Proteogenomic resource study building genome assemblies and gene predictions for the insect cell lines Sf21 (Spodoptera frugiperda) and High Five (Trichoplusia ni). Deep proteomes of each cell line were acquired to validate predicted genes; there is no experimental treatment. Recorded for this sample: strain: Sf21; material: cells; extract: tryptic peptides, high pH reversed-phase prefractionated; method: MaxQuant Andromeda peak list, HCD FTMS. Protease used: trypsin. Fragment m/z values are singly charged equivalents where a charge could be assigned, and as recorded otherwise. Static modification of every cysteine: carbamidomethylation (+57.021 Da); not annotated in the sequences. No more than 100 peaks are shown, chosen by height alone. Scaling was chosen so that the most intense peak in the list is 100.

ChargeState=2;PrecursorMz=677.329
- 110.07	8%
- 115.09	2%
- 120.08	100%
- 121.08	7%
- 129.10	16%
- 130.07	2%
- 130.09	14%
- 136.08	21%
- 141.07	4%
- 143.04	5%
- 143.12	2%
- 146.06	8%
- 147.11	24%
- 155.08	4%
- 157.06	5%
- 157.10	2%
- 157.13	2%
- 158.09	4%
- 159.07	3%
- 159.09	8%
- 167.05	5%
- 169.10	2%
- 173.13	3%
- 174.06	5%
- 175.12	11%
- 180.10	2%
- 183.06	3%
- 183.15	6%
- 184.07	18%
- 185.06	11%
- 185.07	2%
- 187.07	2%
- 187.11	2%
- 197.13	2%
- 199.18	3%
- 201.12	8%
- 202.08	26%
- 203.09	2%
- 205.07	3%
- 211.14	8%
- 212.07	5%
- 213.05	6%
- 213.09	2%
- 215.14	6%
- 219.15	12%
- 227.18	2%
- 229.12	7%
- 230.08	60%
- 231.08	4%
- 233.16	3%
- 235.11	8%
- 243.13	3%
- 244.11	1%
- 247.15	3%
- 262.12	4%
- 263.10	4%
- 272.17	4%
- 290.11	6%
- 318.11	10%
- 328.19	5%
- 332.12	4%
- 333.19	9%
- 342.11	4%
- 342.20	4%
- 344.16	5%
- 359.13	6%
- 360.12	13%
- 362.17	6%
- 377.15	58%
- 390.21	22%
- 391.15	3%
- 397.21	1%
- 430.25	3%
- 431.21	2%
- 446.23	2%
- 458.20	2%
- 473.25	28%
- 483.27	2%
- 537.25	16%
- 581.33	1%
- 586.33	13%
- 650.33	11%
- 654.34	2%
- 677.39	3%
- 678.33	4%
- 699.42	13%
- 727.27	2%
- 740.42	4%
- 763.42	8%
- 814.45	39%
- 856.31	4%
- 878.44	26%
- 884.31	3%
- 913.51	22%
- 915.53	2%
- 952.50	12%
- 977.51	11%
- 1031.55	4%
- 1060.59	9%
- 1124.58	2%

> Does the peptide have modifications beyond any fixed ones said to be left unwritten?
Yes. What should be reported: oxidation on M8.

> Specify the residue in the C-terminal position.
Lysine, written K.

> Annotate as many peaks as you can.
147.11 [y1 +K], 333.19 [y2 +W], 390.21 [y3 +G], 537.25 [y4 +M[Oxidation]], 650.33 [y5 +I], 763.42 [y6 +L], 878.44 [y7 +D], 977.51 [y8 +V], 1124.58 [y9 +F], 230.08 [b2 +ND], 377.15 [b3 +F], 129.10 [y1-H2O], 130.09 [y1-NH3], 473.25 [y4-CH4SO], 586.33 [y5-CH4SO], 699.42 [y6-CH4SO], 814.45 [y7-CH4SO], 431.21 [y7-NH3²⁺], 913.51 [y8-CH4SO], 212.07 [b2-H2O], 213.05 [b2-NH3], 359.13 [b3-H2O], 360.12 [b3-NH3], 458.20 [b4-H2O], 202.08 [a2], 199.18 [int. LI-CO], 201.12 [int. DL-CO], 205.07 [int. M[Oxidation]G], 219.15 [int. FV-CO], 227.18 [int. LI], 229.12 [int. DL], 235.11 [int. DF-CO], 247.15 [int. FV], 263.10 [int. DF], 328.19 [int. VDL], 342.20 [int. DLI], 362.17 [int. DFV], 391.15 [int. M[Oxidation]GW], 120.08 [F immonium], 159.09 [W immonium], 121.08 [F immonium isotope], 203.09 [a2 isotope], 231.08 [b2 isotope]

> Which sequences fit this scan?
* NDFVDLIM[Oxidation]GWK | very high

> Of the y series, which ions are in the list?
y1, y2, y3, y4, y5, y6, y7, y8 and y9.